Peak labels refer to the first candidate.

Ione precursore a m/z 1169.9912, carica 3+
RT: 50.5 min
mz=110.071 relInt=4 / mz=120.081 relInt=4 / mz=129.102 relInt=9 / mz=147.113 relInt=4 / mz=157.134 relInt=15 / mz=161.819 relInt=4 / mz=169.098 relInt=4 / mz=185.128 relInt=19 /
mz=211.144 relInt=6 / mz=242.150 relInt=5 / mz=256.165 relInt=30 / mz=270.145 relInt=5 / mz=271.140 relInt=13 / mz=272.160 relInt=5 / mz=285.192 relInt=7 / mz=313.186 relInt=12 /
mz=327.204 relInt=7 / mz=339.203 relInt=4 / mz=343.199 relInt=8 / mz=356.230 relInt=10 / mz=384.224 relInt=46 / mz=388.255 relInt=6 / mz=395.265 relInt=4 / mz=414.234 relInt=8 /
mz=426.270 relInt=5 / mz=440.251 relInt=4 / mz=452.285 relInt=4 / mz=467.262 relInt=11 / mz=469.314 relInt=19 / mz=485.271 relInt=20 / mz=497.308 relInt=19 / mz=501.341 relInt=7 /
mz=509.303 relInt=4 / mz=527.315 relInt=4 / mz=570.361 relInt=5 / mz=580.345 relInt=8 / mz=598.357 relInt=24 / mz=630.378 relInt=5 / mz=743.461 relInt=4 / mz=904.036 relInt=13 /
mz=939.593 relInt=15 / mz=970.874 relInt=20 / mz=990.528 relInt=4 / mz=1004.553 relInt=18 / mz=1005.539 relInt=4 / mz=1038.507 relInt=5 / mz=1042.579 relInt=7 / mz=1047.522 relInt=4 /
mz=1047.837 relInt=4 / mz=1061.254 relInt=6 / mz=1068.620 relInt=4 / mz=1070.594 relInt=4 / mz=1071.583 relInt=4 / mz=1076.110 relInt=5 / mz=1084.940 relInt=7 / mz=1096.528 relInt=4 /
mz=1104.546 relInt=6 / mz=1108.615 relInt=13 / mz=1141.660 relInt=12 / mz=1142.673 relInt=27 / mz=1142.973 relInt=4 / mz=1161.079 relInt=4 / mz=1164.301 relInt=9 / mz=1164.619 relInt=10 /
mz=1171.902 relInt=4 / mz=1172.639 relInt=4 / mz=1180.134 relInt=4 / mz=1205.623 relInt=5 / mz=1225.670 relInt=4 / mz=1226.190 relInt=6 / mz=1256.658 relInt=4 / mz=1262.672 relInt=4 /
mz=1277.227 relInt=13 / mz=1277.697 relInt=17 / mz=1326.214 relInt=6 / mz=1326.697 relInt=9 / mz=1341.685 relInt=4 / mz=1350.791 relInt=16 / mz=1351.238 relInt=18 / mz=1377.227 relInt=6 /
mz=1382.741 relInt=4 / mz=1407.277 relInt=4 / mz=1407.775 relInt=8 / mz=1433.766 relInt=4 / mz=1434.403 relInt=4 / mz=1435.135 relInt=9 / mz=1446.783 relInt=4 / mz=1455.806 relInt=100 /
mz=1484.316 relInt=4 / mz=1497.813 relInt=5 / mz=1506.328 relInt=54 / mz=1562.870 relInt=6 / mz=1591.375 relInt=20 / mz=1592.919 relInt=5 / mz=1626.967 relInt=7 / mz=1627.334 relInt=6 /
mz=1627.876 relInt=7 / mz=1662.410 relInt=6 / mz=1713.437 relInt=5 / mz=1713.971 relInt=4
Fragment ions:
ion	m/z
y1	147.113
y3	388.255
y4	501.341
y5	630.378
y6	743.461
y8	939.593
y9	1068.620
y16^2	904.036
y19^2	1076.110
y25^2	1407.277
y26^2	1455.806
y27^2	1506.328
y28^2	1562.870
y29^2	1591.375
y30^3	1084.940
y31^2	1662.410
y31^3	1108.615
b2	185.128
b3	256.165
b4	327.204
b5	384.224
b6	497.308
b7	598.357
y1-H2O	129.102
y26-H2O^2	1446.783
y27-NH3^2	1497.813
b7-H2O	580.345
a2	157.134
a5	356.230
a6	469.314
a7	570.361
parent-NH3^3	1164.301
int PI	211.144
int IQ	242.150
int GIT	272.160
int IAAG	313.186
int AGIT	343.199
imm F	120.081
y25^2 isotope	1407.775
Ranking:
#1 AIAAGITPIFCIGETKDERLGGILEPVLEIQLK (low)
#2 AIAAGITPIFCIGETKDERLGGILEPVLEIQIK (low)
I/L variants: identical fragment masses.
Neutral mass: 3506.952 Da

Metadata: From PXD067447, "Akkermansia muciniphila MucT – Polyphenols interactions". The sample originates from Akkermansia muciniphila ATCC BAA-835. Recorded for this sample: strain: MucT (ATCC BAA-835); material: cells; medium: basal medium; treatment: vehicle control; time: 21 h. Proteins were digested with trypsin. The instrument in this experiment was Orbitrap Exploris 480; ions were fragmented by HCD.